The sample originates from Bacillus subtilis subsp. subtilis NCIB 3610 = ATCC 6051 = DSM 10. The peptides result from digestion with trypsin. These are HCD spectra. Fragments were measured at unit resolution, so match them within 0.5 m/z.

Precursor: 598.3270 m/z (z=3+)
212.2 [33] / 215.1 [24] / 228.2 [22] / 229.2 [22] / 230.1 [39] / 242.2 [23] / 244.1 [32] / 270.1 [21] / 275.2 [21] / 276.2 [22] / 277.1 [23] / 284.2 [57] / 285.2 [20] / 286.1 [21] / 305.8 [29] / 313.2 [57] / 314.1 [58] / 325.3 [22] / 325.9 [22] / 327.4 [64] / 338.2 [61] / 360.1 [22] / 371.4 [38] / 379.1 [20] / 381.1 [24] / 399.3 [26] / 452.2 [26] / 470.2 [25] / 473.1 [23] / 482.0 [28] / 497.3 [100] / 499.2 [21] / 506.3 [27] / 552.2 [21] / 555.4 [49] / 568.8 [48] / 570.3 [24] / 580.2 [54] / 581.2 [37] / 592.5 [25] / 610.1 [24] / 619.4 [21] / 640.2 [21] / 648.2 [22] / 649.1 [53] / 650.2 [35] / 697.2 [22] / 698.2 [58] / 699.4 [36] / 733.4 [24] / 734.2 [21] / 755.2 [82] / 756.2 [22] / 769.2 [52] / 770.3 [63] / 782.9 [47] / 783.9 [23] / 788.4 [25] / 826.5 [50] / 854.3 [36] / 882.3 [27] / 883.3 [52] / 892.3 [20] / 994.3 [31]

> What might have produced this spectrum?
RAVPSEDVLSEHLGRK
P(correct): 99%
Competing matches: none in contention

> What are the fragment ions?
755.2 → b7
327.4 → b3
314.1 → y8^3+
826.5 → y7
854.3 → b8
305.8 → y5^2+
470.2 → y8^2+
473.1 → y4
228.2 → b2
360.1 → y3
756.2 → b7 iso1
286.1 → y2-17
640.2 → b6

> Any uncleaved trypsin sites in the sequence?
2 altogether: after R1 and R15.

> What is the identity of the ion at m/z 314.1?
m/z 314.1 represents y8^3+, namely the last 8 residues (LSEHLGRK), charge 3+.

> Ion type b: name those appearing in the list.
b2, b3, b6, b7 and b8.

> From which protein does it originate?
DNA polymerase I (polA, O34996), residues 439 to 454.